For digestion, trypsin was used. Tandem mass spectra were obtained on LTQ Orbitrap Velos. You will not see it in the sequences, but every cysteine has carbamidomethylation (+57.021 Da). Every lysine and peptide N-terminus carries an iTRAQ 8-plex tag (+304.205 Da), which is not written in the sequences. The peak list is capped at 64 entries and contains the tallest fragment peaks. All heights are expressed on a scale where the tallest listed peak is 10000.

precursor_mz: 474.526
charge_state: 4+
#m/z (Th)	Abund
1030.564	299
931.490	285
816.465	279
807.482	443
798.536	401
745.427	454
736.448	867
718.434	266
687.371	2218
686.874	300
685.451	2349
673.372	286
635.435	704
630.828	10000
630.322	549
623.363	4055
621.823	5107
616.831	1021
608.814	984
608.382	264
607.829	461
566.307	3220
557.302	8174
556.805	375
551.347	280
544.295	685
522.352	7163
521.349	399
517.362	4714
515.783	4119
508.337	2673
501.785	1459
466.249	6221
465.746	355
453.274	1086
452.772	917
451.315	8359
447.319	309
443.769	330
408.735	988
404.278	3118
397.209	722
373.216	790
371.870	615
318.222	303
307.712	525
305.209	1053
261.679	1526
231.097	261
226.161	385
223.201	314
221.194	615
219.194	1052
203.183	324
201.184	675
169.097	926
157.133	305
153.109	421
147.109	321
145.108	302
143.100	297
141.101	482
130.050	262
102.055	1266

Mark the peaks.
[(451.32, "y1 +K"), (226.16, "y1(2+)"), (522.35, "y2 +A"), (261.68, "y2(2+)"), (635.44, "y3 +L"), (318.22, "y3(2+)"), (404.28, "b1 +V"), (551.35, "b2 +F"), (745.43, "b4 +GH"), (373.22, "b4(2+)"), (816.47, "b5 +A"), (408.74, "b5(2+)"), (931.49, "b6 +D"), (466.25, "b6(2+)"), (1030.56, "b7 +V"), (515.78, "b7(2+)"), (566.31, "b8(2+) +T"), (630.83, "b9(2+) +E"), (687.37, "b10(2+) +L"), (557.30, "b8-18(2+)"), (621.82, "b9-18(2+)"), (231.10, "internal-TE"), (102.06, "imm(E)"), (305.21, "cleaved tag")]

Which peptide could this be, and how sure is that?
VFGHADVTELAK 99%

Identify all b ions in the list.
b1, b2, b4, b5, b6, b7, b8, b9 and b10.

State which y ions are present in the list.
y1, y2 and y3.

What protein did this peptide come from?
ornithine carbamoyltransferase (PHATRDRAFT_30514, B7GBF1), residues 145 to 156.